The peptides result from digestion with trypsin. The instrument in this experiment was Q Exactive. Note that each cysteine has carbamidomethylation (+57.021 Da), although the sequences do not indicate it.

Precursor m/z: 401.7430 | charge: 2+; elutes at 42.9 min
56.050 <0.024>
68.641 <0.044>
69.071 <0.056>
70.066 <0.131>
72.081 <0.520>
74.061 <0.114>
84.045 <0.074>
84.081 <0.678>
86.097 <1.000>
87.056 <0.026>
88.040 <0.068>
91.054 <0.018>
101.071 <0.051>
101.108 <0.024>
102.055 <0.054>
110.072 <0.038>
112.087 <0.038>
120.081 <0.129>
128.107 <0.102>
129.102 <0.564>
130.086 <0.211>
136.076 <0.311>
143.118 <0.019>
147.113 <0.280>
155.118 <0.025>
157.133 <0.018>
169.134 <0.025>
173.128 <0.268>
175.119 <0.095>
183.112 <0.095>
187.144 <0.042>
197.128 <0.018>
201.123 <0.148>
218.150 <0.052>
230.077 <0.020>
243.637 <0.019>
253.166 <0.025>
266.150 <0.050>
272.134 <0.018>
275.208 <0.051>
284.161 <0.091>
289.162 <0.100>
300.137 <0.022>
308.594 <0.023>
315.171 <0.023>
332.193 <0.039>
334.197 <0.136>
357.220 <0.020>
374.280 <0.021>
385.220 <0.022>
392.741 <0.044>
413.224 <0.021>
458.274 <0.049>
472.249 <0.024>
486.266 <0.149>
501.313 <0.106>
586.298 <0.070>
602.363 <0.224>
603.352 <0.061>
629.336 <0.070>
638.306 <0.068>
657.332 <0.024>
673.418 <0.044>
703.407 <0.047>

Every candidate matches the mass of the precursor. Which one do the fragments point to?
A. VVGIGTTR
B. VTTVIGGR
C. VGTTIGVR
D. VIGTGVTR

(B)

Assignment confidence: firm, 98%
What each peak is: 86.097 -> imm(L/I); 72.081 -> imm(V); 173.128 -> a2; 602.363 -> y6; 201.123 -> b2; 74.061 -> imm(T); 501.313 -> y5; 289.162 -> y3; 175.119 -> y1; 183.112 -> b2-H2O; 284.161 -> b3-H2O; 703.407 -> y7; 392.741 -> prec-H2O^2+; 112.087 -> imm(R-NH3); 385.220 -> y4-NH3; 272.134 -> y3-NH3